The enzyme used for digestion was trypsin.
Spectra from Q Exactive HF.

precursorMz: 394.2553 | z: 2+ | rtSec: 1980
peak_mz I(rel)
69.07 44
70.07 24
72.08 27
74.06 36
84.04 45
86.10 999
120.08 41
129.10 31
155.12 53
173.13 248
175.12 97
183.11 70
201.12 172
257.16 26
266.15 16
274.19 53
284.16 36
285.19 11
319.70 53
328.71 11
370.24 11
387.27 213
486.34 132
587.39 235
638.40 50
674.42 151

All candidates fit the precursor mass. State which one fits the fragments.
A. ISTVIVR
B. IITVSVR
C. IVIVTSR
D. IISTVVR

(A)

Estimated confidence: 99%
Peak assignments: 72.08 imm. V, 74.06 imm. T, 86.10 imm. L/I, 173.13 a2, 175.12 y1, 183.11 b2-H2O, 201.12 b2, 257.16 y2-NH3, 274.19 y2, 284.16 b3-H2O, 285.19 y5-H2O^2, 328.71 y6-H2O^2, 370.24 y3-NH3, 387.27 y3, 486.34 y4, 587.39 y5, 674.42 y6